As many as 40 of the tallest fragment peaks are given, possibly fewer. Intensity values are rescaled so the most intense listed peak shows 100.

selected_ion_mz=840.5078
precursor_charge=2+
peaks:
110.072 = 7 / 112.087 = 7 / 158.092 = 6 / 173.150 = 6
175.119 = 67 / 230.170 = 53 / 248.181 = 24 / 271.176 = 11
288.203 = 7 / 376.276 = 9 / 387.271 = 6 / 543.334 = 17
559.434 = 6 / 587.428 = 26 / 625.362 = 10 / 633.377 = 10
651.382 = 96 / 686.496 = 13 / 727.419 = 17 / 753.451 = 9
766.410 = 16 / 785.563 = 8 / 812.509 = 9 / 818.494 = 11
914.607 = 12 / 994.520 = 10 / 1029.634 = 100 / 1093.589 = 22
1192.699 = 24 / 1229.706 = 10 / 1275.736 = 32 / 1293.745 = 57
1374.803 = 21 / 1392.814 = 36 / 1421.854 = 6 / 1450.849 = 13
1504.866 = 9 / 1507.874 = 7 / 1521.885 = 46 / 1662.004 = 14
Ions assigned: 175.119 y1 +R; 288.203 y2 +L; 387.271 y3 +V; 651.382 y5 +YT; 766.410 y6 +D; 994.520 y8 +VE; 1093.589 y9 +V; 587.428 b1 +[TMT6plex]-K[TMT6plex]; 686.496 b2 +V; 785.563 b3 +V; 914.607 b4 +E; 1029.634 b5 +D; 1192.699 b6 +Y; 1293.745 b7 +T; 1392.814 b8 +V; 753.451 b9++ +L; 158.092 y1-NH3; 271.176 y2-NH3; 633.377 y5-H2O; 1275.736 b7-H2O; 1374.803 b8-H2O; 559.434 a1; 112.087 imm. R-NH3; 230.170 whole tag
Interpretation: [TMT6plex]-K[TMT6plex]VVEDYTVLR
Probability correct: 99%
Precursor error: -0.8 ppm; Intensity explained: 75%; Bond coverage: 9 of 9; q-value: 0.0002; Observed mass: 1679.001 Da

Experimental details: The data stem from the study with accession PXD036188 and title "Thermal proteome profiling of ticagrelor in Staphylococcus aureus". Source species: Staphylococcus aureus. Proteolysis was carried out with trypsin. The data come from Q Exactive.